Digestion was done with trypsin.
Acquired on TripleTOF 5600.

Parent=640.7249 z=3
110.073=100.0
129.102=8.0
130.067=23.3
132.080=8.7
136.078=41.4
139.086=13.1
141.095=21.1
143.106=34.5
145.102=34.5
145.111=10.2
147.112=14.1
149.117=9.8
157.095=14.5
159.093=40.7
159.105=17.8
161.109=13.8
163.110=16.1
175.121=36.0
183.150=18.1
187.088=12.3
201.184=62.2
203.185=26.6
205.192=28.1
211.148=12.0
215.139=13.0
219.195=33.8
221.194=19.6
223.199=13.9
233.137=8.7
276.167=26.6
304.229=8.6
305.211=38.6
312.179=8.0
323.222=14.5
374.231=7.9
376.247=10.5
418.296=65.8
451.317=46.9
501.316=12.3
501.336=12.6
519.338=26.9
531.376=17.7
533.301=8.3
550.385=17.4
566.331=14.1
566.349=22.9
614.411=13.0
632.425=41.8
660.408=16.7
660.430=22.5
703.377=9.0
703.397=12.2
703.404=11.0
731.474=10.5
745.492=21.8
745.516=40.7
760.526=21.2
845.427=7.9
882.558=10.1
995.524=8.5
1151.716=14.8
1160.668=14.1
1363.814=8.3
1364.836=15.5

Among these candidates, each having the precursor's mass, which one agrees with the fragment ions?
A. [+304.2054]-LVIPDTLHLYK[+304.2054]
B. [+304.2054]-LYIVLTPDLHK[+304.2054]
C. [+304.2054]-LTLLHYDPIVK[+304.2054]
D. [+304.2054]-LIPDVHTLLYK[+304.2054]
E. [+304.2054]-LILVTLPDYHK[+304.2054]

[+304.2054]-LTLLHYDPIVK[+304.2054], choice C. The number of matched b and y ions is 2 for A, 2 for B, 9 for C, 3 for D and 3 for E.

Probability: 99%
Peak identities: [(451.317, "y1"), (550.385, "y2"), (760.526, "y4"), (418.296, "b1"), (519.338, "b2"), (632.425, "b3"), (745.516, "b4"), (882.558, "b5"), (1160.668, "b7"), (501.336, "b2-H2O"), (614.411, "b3-H2O"), (110.073, "imm. H"), (136.078, "imm. Y"), (305.211, "intact tag")]